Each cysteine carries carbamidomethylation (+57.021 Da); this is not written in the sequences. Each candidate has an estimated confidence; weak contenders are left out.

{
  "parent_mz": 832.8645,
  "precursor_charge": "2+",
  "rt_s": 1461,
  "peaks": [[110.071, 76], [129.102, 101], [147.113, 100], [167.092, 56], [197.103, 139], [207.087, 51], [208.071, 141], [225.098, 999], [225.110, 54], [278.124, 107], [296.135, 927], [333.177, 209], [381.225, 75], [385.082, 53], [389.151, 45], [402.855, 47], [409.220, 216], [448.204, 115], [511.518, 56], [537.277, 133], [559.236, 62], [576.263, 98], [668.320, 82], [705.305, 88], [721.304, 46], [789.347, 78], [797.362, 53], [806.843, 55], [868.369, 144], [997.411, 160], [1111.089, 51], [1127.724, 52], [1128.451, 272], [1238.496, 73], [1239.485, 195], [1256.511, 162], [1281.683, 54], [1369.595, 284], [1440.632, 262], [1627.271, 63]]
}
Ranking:
1. SHAIQMEYEQDGEK, almost certain
Modified residues: none
Explained intensity: 88%
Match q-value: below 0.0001
From protein: Elongation factor 4 (lepA, A0A2D3L8F6)
Protein's organism: Prevotella intermedia
Neutral mass: 1663.714 Da
Identified fragments: imm(H) at 110.071, y1-H2O at 129.102, y1 at 147.113, a2 at 197.103, b2-H2O at 207.087, b2 at 225.098, b3-H2O at 278.124, b3 at 296.135, y3 at 333.177, a4 at 381.225, int QME at 389.151, b4 at 409.220, y4 at 448.204, b5 at 537.277, y5-NH3 at 559.236, y5 at 576.263, b6 at 668.320, y6 at 705.305, y13²⁺ at 789.347, b7 at 797.362, y7 at 868.369, y8 at 997.411, y9 at 1128.451, y10-H2O at 1238.496, y10-NH3 at 1239.485, y10 at 1256.511, y11 at 1369.595, y12 at 1440.632

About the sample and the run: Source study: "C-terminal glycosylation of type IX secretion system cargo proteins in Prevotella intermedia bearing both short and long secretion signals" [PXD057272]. Source species: Prevotella intermedia ATCC 25611 = DSM 20706. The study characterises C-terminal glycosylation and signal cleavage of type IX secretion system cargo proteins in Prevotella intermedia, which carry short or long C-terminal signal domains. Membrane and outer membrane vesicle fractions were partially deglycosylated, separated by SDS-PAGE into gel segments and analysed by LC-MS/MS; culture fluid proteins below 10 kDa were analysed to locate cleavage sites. Sample details: strain: ATCC 25611; medium: brain-heart infusion and tryptic soy broth with hemin, vitamin K and cysteine; time: 24 h growth. The digest was prepared with trypsin. Measured on Orbitrap Fusion Lumos.